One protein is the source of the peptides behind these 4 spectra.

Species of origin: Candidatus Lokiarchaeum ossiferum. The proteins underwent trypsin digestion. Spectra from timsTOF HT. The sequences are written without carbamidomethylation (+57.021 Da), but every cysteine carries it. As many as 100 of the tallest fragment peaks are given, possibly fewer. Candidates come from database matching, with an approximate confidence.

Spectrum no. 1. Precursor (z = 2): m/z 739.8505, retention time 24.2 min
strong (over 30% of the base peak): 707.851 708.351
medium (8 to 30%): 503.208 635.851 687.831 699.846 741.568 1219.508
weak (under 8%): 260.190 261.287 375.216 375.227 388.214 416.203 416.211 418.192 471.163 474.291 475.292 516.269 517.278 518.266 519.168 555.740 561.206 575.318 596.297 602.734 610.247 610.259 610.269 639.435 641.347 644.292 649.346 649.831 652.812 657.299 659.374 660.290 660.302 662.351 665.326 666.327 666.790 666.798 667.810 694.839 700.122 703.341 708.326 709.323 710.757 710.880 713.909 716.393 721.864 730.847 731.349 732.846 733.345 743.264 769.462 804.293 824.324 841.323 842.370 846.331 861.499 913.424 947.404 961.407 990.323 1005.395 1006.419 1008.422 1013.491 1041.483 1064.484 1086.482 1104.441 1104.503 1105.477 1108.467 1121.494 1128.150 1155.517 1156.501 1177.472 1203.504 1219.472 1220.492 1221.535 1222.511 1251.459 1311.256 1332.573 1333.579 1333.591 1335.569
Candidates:
1. RVCPM[Oxidation]CNAVDIK (confident, 99%)
Peak assignments: y3 +DIK 375.227; y4 +V 474.291; y6 +NA 659.374; b3 +RVC 416.211; b5 +PM[Oxidation] 660.290; b8 +CNA 1005.395; b8++ 503.208; b10 +VD 1219.508; b10++ 610.259; b11 +I 1332.573; b11++ 666.798; b5-CH4SO 596.297; b9-H2O 1086.482; a3 388.214; p-CH4SO++ 707.851; p-H2O++ 730.847; p-NH3++ 731.349; p-CH4SO++ M+1 708.351; b11 M+1 1333.579

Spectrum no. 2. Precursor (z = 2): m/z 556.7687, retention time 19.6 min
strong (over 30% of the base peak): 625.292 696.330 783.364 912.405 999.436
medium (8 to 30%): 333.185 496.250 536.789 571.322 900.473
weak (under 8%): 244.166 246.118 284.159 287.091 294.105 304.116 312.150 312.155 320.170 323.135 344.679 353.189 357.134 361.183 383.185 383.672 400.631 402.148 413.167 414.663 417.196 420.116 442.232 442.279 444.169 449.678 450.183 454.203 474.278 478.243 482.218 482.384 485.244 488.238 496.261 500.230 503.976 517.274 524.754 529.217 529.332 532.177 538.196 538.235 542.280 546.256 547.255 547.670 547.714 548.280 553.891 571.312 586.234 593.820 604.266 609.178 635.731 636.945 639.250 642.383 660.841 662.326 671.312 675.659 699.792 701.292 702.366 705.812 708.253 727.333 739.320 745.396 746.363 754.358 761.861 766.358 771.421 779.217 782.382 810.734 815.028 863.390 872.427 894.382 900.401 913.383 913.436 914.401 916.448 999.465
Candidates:
1. ISESAEYASR (confident, 99%)
Peak assignments: y3 +ASR 333.185; y4 +Y 496.250; y5 +E 625.292; y6 +A 696.330; y7 +S 783.364; y8 +E 912.405; y9 +S 999.436; y9++ 500.230; b4 417.196; b5 +A 488.238; y4-H2O 478.243; y7-H2O++ 383.185; y7-NH3++ 383.672; y8-H2O 894.382; b3-H2O 312.155

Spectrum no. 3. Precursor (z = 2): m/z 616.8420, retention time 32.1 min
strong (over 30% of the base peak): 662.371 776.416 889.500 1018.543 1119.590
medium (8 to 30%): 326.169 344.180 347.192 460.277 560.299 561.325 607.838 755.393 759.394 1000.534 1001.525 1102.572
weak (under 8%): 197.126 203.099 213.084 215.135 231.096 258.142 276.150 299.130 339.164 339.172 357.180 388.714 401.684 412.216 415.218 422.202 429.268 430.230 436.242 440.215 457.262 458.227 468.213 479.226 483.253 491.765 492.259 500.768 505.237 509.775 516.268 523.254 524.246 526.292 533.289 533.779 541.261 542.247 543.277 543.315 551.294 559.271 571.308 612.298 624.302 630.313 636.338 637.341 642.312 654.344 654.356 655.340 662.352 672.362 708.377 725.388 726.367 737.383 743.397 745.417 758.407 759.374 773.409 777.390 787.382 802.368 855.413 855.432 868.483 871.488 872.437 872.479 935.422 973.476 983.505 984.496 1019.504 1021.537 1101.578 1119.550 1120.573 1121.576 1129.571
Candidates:
1. ITELNTTIAEK (confident, 99%)
Peak assignments: y3 +AEK 347.192; y4 +I 460.277; y5 +T 561.325; y6 +T 662.371; y7 +N 776.416; y7++ 388.714; y8 +L 889.500; y9 +E 1018.543; y9++ 509.775; y10 +T 1119.590; y10++ 560.299; b2 +IT 215.135; b3 +E 344.180; b4 +L 457.262; b5 +N 571.308; b6 +T 672.362; b7 +T 773.409; y2-H2O 258.142; y5-H2O 543.315; y7-H2O 758.407; y7-NH3 759.394; y8-H2O 871.488; y8-NH3 872.479; y8-H2O++ 436.242; y9-H2O 1000.534; y9-NH3 1001.525; y9-H2O++ 500.768; y10-H2O 1101.578; y10-NH3 1102.572; y10-H2O++ 551.294; b2-H2O 197.126; b3-H2O 326.169; b6-H2O 654.344; b7-H2O 755.393; b8-H2O 868.483; a4 429.268; p-H2O++ 607.838; int TE 231.096; int ELN-H2O 339.164; int ELN 357.180; int TIAE 415.218; int LNTT 430.230; int TELN 458.227

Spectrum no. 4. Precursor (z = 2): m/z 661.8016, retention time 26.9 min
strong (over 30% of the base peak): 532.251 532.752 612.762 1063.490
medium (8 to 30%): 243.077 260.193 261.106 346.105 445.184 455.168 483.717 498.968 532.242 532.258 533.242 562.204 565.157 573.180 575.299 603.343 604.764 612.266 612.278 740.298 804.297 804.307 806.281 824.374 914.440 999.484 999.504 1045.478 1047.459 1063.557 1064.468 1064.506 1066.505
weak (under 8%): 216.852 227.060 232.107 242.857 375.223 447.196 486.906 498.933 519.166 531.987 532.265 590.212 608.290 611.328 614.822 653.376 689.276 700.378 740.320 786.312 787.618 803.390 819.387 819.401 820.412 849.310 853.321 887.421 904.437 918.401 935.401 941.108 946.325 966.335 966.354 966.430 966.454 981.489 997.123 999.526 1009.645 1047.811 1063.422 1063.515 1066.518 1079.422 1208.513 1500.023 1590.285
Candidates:
1. VCPM[Oxidation]CNAVDIK (confident, 99%)
Peak assignments: y2 +IK 260.193; y3 +D 375.223; y7 819.401; y8 +M[Oxidation] 966.430; y8++ 483.717; y9 +P 1063.490; y9++ 532.251; y10++ +C 612.266; b7 849.310; y9-H2O 1045.478; int CNAV 445.184; int PM[Oxidation]CN 519.166; int CPM[Oxidation]C 565.157; int PM[Oxidation]CNAV 689.276

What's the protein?
Chromosome partition protein Smc (NEF87_004941, A0ABY6HYP9).

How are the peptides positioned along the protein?
ITELNTTIAEK (163-173), ISESAEYASR (273-282), RVCPMCNAVDIK (362-373), VCPMCNAVDIK (363-373).

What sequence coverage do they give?
Of 404 residues, they cover 33 (8%).